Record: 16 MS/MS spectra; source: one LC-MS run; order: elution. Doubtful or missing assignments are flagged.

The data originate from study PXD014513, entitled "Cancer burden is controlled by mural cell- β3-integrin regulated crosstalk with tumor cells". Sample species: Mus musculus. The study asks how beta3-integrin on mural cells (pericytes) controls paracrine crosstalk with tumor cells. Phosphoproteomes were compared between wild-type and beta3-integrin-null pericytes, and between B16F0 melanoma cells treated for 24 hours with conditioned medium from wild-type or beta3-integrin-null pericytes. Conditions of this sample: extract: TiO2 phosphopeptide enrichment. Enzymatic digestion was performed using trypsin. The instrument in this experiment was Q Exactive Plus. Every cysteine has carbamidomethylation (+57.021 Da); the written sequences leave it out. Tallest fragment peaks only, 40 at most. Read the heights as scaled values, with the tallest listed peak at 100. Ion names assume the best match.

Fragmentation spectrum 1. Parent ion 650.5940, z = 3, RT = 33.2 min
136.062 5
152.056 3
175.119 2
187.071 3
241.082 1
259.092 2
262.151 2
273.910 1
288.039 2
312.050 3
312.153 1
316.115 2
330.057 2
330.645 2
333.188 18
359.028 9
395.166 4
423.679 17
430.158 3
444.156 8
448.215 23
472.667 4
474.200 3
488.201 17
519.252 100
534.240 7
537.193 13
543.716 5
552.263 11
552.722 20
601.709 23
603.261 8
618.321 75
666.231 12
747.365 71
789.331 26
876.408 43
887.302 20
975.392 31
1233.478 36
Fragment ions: 488.20 -> y7++, 552.72 -> y8++, 975.39 -> b8+, 543.72 -> y8-H2O++, 1233.48 -> b10-NH3+, 789.33 -> b13-H3PO4++
Possible sequences:
- AYMS[+79.9663]IVTEM[+15.9949]KES[+79.9663]EQK - 25%
- AY[+79.9663]MSIVTEM[+15.9949]KES[+79.9663]EQK - 15%
Positional isomers that this scan does not fully resolve.

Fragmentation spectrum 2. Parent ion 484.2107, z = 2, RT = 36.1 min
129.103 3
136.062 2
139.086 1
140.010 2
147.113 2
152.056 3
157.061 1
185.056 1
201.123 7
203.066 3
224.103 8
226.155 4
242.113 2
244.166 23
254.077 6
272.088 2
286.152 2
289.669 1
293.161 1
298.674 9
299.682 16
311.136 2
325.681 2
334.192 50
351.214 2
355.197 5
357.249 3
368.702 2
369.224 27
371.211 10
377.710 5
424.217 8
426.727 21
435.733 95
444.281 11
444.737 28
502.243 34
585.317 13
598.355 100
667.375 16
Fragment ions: 147.11 -> y1+, 244.17 -> y2+, 357.25 -> y3+, 444.28 -> y4+, 598.36 -> y6+, 299.68 -> y6++, 203.07 -> b2+, 129.10 -> y1-H2O+, 226.16 -> y2-H2O+, 667.38 -> y7-H3PO4+, 334.19 -> y7-H3PO4++, 377.71 -> y8-H3PO4++, 185.06 -> b2-H2O+, 272.09 -> b3-H3PO4+, 201.12 -> int. SL, 224.10 -> int. PGS-H2O, 242.11 -> int. PGS, 355.20 -> int. PGSL
Possible sequences:
- DSS[+79.9663]PGSLPK - 99%
Modified residues: phosphorylation on S3
Error: +0.9 ppm
Matched intensity: 49%
Bond coverage: 6 of 8
Protein's organism: Mus musculus

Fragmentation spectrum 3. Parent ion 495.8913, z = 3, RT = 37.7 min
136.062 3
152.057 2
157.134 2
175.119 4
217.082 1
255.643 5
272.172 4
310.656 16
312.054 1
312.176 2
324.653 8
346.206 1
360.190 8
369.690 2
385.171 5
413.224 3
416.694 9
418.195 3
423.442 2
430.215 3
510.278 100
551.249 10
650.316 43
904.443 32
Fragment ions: 175.12 -> y1+, 312.18 -> y2+, 413.22 -> y3+, 510.28 -> y4+, 255.64 -> y4++, 369.69 -> y6++, 904.44 -> y8-H3PO4+, 650.32 -> b7-H3PO4+, 217.08 -> int. SE, 385.17 -> int. PSEA
Possible sequences:
- VPSEAPS[+79.9663]PMPTHR - 95%
Modified residues: phosphorylation on S7
Error: +2.5 ppm
Matched intensity: 73%
Bond coverage: 5 of 12
Protein's organism: Mus musculus

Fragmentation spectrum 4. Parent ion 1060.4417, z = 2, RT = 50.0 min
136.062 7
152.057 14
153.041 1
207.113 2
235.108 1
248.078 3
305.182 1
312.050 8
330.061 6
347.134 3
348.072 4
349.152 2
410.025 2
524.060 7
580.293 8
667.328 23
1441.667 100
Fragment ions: 305.18 -> y3+, 580.29 -> y6+, 667.33 -> y7+, 1441.67 -> y15+, 235.11 -> b2+, 349.15 -> b3+, 207.11 -> a2+
Possible sequences:
- SFNYS[+79.9663]PSSSTSEVSSTSASK - 70%
- SFNY[+79.9663]SPSSSTSEVSSTSASK - 10%
Positional isomers that this scan does not fully resolve.

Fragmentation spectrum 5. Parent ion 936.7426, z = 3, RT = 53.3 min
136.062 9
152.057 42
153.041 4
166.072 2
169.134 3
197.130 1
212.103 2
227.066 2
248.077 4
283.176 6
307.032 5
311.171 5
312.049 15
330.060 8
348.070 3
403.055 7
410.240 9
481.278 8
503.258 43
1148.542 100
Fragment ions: -
Possible sequences: no peptide assigned

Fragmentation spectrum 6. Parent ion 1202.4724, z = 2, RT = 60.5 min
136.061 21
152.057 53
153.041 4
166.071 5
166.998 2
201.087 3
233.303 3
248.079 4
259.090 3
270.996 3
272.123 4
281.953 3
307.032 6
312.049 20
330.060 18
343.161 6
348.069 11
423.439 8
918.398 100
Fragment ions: 201.09 -> b2+, 272.12 -> b3+, 343.16 -> b4+, 918.40 -> y8-H3PO4+, 259.09 -> int. EE
Possible sequences:
- AEAAEEDETVEVDVS[+79.9663]DEEMAR - 60%

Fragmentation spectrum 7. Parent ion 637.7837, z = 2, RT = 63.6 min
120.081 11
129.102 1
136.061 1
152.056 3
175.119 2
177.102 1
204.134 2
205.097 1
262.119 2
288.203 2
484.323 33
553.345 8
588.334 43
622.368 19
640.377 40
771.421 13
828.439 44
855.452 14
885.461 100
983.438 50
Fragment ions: 175.12 -> y1+, 288.20 -> y2+, 484.32 -> y4+, 983.44 -> y9+, 553.35 -> y5-H3PO4+, 640.38 -> y6-H3PO4+, 771.42 -> y7-H3PO4+, 828.44 -> y8-H3PO4+, 885.46 -> y9-H3PO4+, 177.10 -> int. GF-CO, 205.10 -> int. GF, 262.12 -> int. GFG, 120.08 -> imm F
Possible sequences:
- SGFGGMSS[+79.9663]PVIR - 95%
Modified residues: phosphorylation on S8
Error: +0.2 ppm
Matched intensity: 79%
Bond coverage: 4 of 11
Protein's organism: Mus musculus

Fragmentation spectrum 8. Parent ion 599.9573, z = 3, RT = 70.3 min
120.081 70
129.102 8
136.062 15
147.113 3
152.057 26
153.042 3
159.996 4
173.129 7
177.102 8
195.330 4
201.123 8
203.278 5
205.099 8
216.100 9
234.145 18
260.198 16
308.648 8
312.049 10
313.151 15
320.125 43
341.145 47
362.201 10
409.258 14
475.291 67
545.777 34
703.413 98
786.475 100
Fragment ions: 147.11 -> y1+, 234.15 -> y2+, 362.20 -> y3+, 475.29 -> y4+, 786.48 -> y7+, 545.78 -> y9++, 205.10 -> b2+, 320.13 -> b3+, 129.10 -> y1-H2O+, 177.10 -> a2+, 216.10 -> int. QS, 120.08 -> imm F
Possible sequences:
- FGDFLQHS[+79.9663]PTILQSK - 99%
Modified residues: phosphorylation on S8
Error: +0.1 ppm
Matched intensity: 57%
Bond coverage: 8 of 14
Protein's organism: Mus musculus

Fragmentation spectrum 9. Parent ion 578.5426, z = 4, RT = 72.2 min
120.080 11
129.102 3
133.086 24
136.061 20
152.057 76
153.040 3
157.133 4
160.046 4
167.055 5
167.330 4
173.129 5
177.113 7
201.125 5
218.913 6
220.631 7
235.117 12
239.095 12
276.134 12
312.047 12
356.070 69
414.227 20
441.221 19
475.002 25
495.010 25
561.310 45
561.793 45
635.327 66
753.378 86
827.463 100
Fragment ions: 753.38 -> y6+, 441.22 -> y7++, 561.79 -> y10++, 635.33 -> y11++, 129.10 -> y1-H2O+, 157.13 -> a2+, 276.13 -> int. FGA, 120.08 -> imm F
Possible sequences:
- ALRPPSS[+79.9663]PGVFGALQSFKEDK - 50%
- ALRPPS[+79.9663]SPGVFGALQSFKEDK - 10%
Positional isomers that this scan does not fully resolve.

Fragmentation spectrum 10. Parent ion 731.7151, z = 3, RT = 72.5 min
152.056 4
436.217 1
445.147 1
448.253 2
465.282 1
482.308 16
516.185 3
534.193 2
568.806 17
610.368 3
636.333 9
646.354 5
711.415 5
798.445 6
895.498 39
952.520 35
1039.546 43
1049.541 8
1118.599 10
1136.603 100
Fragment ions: 482.31 -> y4+, 610.37 -> y5+, 711.42 -> y6+, 798.45 -> y7+, 895.50 -> y8+, 448.25 -> y8++, 952.52 -> y9+, 1039.55 -> y10+, 1136.60 -> y11+, 568.81 -> y11++, 465.28 -> y4-NH3+, 1118.60 -> y11-H2O+, 636.33 -> b7-H3PO4+
Possible sequences:
- LS[+79.9663]PSPTAPILPSGPSTQPPLR - 45%
- LSPS[+79.9663]PTAPILPSGPSTQPPLR - 40%
- LSPSPT[+79.9663]APILPSGPSTQPPLR - 5%
Positional isomers that this scan does not fully resolve.
Protein's organism: Mus musculus

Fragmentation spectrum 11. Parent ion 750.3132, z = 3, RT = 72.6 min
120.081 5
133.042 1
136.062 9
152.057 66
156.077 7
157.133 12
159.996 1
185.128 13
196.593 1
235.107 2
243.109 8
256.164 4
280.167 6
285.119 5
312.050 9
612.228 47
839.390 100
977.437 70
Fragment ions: 156.08 -> y1+, 243.11 -> y2+, 839.39 -> y7+, 612.23 -> y10++, 185.13 -> b2+, 256.16 -> b3+, 157.13 -> a2+, 235.11 -> int. SF, 120.08 -> imm F, 133.04 -> imm C(cam)
Possible sequences:
- ALASNTSFFSGCS[+79.9663]PIQEESH - 50%
- ALASNTSFFS[+79.9663]GCSPIQEESH - 10%
- ALASNTS[+79.9663]FFSGCSPIQEESH - 10%
- ALAS[+79.9663]NTSFFSGCSPIQEESH - 10%
Positional isomers that this scan does not fully resolve.
Protein's organism: Mus musculus

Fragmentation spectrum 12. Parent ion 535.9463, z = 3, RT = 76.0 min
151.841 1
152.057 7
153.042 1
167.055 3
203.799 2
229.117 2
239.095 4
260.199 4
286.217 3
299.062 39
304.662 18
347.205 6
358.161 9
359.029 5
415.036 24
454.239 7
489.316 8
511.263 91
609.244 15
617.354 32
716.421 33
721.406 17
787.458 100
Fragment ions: 260.20 -> y2+, 617.35 -> y5+, 716.42 -> y6+, 787.46 -> y7+, 609.24 -> b5+, 454.24 -> b4-H3PO4+, 511.26 -> b5-H3PO4+, 304.66 -> b6-H3PO4++, 721.41 -> b7-H3PO4+, 229.12 -> int. VE, 358.16 -> int. VEE
Possible sequences:
- DRLS[+79.9663]GPLAVEEVLK - 99%
Modified residues: phosphorylation on S4
Error: -0.3 ppm
Matched intensity: 76%
Bond coverage: 5 of 13
Protein's organism: Mus musculus

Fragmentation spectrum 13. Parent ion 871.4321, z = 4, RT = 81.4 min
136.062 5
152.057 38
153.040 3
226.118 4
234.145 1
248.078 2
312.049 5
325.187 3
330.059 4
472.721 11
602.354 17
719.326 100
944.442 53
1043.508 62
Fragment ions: 234.15 -> y2+, 602.35 -> y6+, 719.33 -> b7+, 944.44 -> b10+, 472.72 -> b10++, 1043.51 -> b11+, 226.12 -> int. AGP, 325.19 -> int. AGPV
Possible sequences:
- RAS[+79.9663]AGPVPGAVVIAEGLHPSLPS[+79.9663]PTGNSTPLGTSK - 20%
- RAS[+79.9663]AGPVPGAVVIAEGLHPSLPSPTGNST[+79.9663]PLGTSK - 15%
- RAS[+79.9663]AGPVPGAVVIAEGLHPSLPSPTGNS[+79.9663]TPLGTSK - 10%
- RAS[+79.9663]AGPVPGAVVIAEGLHPS[+79.9663]LPSPTGNSTPLGTSK - 5%
Positional isomers that this scan does not fully resolve.

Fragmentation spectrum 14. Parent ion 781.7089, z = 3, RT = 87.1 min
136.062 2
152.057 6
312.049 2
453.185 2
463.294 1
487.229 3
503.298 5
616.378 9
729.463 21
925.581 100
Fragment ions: 503.30 -> y4+, 616.38 -> y5+, 729.46 -> y6+, 925.58 -> y8+, 463.29 -> y8++, 487.23 -> b5-H3PO4+
Possible sequences:
- FAQS[+79.9663]APGS[+79.9663]PLSSQPVLITVQR - 35%
- FAQSAPGS[+79.9663]PLS[+79.9663]SQPVLITVQR - 20%
- FAQSAPGS[+79.9663]PLSS[+79.9663]QPVLITVQR - 15%
- FAQS[+79.9663]APGSPLS[+79.9663]SQPVLITVQR - 5%
Positional isomers that this scan does not fully resolve.

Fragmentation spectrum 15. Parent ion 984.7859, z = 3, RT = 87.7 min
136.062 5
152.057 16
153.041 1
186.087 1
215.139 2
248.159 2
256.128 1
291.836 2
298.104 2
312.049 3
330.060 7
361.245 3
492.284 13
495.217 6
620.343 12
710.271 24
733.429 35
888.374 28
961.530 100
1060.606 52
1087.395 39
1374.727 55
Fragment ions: 248.16 -> y2+, 361.25 -> y3+, 492.28 -> y4+, 620.34 -> y5+, 733.43 -> y6+, 961.53 -> y8+, 1060.61 -> y9+, 1374.73 -> y12+, 710.27 -> b8-H3PO4+, 1087.40 -> b11-H2O+, 186.09 -> int. GQ, 215.14 -> int. TL
Possible sequences:
- ACHGAGSS[+79.9663]PVTLSSGEGQEVDILQMLTK - 65%
- ACHGAGS[+79.9663]SPVTLSSGEGQEVDILQMLTK - 15%
Positional isomers that this scan does not fully resolve.

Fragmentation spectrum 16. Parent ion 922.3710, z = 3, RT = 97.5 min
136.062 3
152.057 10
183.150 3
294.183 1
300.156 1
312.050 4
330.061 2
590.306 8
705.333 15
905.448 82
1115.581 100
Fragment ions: 590.31 -> y4+, 705.33 -> y5+, 905.45 -> y7+, 1115.58 -> y9+
Possible sequences:
- ILDEDS[+79.9663]WS[+79.9663]DGDQEPITVDQTWR - 60%